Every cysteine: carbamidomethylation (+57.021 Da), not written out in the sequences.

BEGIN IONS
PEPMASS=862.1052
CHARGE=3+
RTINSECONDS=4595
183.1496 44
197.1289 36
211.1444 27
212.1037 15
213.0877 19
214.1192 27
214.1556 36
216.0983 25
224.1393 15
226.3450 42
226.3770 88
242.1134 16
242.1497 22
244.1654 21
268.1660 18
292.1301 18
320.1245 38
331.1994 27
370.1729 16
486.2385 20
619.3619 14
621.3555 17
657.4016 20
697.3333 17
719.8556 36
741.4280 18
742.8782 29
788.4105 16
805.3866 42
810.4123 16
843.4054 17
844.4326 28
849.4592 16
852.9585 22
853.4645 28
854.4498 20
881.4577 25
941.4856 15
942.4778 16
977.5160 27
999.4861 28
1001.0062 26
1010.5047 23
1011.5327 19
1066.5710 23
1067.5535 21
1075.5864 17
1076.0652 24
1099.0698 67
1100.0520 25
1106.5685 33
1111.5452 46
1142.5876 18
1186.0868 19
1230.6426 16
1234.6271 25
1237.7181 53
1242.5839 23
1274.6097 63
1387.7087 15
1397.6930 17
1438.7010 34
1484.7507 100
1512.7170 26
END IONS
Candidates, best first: {"AAASSPVTTLTQTMHDLAGLGSETPK": "90%"}
Monoisotopic mass: 2583.2850 Da
Share of listed intensity explained: 23%
Backbone bonds with an ion: 7 of 25
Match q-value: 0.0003
Protein: M-phase inducer phosphatase 2 (CDC25B, P30305)
Protein positions: 46-71
Peak assignments: y2 at 244.1654, y8 at 788.4105, y16++ at 843.4054, y19++ at 1001.0062, y21++ at 1099.0698, y22++ at 1142.5876, y23++ at 1186.0868, b3 at 214.1192, y14-H2O at 1438.7010, y14-H2O++ at 719.8556, y18-H2O++ at 941.4856, b5-H2O at 370.1729, b10-H2O at 881.4577, b12-NH3 at 1111.5452, internal LAG at 242.1497

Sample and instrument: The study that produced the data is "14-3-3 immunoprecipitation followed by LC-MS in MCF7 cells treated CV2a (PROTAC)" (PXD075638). Sample source (organism): Homo sapiens. Conditions of this sample: strain: MCF7; material: cells; extract: pan-14-3-3 immunoprecipitation. The peptides come from proteins digested with trypsin. Setup: Orbitrap Exploris 480, HCD.